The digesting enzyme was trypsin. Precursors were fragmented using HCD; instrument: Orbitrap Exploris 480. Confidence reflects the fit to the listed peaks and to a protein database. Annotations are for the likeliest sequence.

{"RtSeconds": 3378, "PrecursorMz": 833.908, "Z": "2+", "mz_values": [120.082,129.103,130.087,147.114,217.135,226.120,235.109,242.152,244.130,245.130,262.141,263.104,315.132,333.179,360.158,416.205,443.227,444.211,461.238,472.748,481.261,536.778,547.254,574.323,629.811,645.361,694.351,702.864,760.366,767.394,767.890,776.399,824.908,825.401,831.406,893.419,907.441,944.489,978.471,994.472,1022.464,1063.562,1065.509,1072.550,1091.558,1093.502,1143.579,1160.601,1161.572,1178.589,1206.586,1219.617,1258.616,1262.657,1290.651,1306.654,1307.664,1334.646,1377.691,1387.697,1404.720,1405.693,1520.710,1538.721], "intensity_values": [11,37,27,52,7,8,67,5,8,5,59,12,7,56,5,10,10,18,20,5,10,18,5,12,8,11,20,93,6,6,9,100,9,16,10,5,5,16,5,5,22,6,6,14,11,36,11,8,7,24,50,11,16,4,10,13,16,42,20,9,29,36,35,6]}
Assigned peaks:
776.399	y13(2+)
702.864	y12(2+)
235.109	a2
262.141	y2
333.179	y3
147.114	y1
1206.586	b10
1334.646	b11
129.103	y1-H2O
1405.693	b12
1093.502	b9
1520.710	b13
1404.720	y12
130.087	y1-NH3
1178.589	a10
1022.464	b8
694.351	y12-NH3(2+)
461.238	y4
1377.691	a12
444.211	y4-NH3
825.401	parent-NH3(2+)
1307.664	y11
1306.654	a11
263.104	b2
574.323	y5
1143.579	y10-NH3
645.361	y6
120.082	Imm-F
1290.651	y11-NH3
443.227	y4-H2O
767.890	y13-NH3(2+)
1387.697	y12-NH3
824.908	parent-H2O(2+)
1160.601	y10
244.130	y2-H2O
217.135	int. FP-CO
315.132	int. QAD
767.394	y13-H2O(2+)
760.366	int. PFTREE
1065.509	a9
245.130	int. FP
547.254	b9(2+)
994.472	a8
893.419	b7
242.152	int. LQ
360.158	b3
Interpretation: DFPFTREEALQADK (very high)
Mods: none; Calculated mass: 1665.7999 Da; Bond coverage: 11 of 13; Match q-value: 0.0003; Neutral mass: 1665.801 Da